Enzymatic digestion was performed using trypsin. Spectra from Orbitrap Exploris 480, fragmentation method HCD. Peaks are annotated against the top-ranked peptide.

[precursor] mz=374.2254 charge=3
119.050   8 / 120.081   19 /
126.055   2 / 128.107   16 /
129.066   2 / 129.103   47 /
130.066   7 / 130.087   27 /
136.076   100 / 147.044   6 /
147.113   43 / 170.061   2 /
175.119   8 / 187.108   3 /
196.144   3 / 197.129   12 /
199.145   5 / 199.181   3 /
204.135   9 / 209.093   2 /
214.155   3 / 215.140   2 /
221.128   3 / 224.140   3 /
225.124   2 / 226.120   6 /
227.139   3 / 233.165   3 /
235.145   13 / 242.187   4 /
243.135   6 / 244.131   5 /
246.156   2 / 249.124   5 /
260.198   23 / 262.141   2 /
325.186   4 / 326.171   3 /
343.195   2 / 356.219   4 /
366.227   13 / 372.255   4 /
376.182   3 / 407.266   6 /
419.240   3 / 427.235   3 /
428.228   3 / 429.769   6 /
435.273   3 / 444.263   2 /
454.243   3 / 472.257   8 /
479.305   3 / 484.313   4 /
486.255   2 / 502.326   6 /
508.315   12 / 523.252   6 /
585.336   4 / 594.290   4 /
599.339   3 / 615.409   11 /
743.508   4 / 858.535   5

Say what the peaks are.
  147.11 y1 +K
  260.20 y2 +L
  502.33 y4 +EI
  615.41 y5 +I
  743.51 y6 +K
  372.26 y6 2+
  858.54 y7 +D
  429.77 y7 2+
  479.31 y8 2+ +V
  129.10 y1-H2O
  130.09 y1-NH3
  242.19 y2-H2O
  484.31 y4-H2O
  235.15 a2
  215.14 int. IE-CO
  225.12 int. IE-H2O
  243.14 int. IE
  244.13 int. DK
  343.20 int. VDK
  356.22 int. IEI
  486.26 int. DKIE
  136.08 Y immonium

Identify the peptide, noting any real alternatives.
YVDKIEILK, probability 0.99

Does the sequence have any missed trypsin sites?
1 altogether: after K4.

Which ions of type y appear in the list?
y1, y2, y4, y5, y6, y7 and y8.